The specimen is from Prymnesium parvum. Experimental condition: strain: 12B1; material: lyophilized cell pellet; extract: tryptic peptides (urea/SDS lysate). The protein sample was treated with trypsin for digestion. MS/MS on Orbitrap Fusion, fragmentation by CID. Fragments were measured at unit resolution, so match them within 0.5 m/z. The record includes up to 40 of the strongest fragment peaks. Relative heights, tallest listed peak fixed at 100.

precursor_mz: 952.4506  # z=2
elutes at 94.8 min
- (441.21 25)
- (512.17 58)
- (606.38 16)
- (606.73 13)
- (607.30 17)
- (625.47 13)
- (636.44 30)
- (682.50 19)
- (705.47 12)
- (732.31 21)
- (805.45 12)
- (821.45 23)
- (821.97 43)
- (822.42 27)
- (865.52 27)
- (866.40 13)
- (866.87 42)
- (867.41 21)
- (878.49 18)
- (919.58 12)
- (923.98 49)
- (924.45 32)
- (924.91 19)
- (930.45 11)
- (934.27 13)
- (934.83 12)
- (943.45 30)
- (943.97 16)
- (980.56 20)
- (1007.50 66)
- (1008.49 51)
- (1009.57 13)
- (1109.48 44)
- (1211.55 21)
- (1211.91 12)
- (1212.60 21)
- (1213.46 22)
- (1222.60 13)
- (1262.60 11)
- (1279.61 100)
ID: (+27.99)-PSLDAIGIEDNDGFKER [80%]
Observed mass: 1902.887 Da
Fragment ions: b4 = 441.21, b5 = 512.17, b6-H2O = 607.30, b6 = 625.47, y5 = 636.44, b7 = 682.50, y13²⁺ = 732.31, y7 = 865.52, y7 M+1 = 866.40, b9 = 924.45, prec-H2O²⁺ = 943.45, y8 = 980.56, y9 = 1109.48, y10 = 1222.60, y11-NH3 = 1262.60, y11 = 1279.61